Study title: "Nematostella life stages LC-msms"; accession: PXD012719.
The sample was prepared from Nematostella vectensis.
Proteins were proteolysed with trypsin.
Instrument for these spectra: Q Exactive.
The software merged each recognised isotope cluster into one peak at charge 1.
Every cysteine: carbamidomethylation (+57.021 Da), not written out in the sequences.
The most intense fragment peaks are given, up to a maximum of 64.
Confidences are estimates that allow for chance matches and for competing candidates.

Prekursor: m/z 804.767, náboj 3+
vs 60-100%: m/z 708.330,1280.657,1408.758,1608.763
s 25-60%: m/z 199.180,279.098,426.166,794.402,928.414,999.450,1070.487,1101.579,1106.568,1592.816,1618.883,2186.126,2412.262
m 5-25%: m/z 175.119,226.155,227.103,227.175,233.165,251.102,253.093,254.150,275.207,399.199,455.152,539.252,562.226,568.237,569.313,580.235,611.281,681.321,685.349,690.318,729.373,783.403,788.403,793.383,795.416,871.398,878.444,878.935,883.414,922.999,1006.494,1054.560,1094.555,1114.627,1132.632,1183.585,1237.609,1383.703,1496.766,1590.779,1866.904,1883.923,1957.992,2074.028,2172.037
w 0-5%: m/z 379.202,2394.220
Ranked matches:
1. IIIDSHDPKLPEGTIVDMYKK [90%]
Monoisotopic mass: 2411.2770 Da
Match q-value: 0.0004
Protein: 2-oxoisovalerate dehydrogenase subunit alpha (NEMVEDRAFT_v1g183894, A7RZV6)
Measured neutral mass: 2411.279 Da
Residues whose order the peaks leave open: I3-D4, S5-D7, P8-L10, G13-I15, V16-D17, M18-Y19
Assigned peaks: y2 = 275.207, y4 = 569.313, y6 = 783.403, y9 = 1054.560, y10 = 1183.585, y11 = 1280.657, y14 = 1618.883, y17 = 1957.992, y19 = 2186.126, y19(3+) = 729.373, b2 = 227.175, b7 = 794.402, b10 = 1132.632, b10-H2O = 1114.627, a2 = 199.180, internal DSHD = 455.152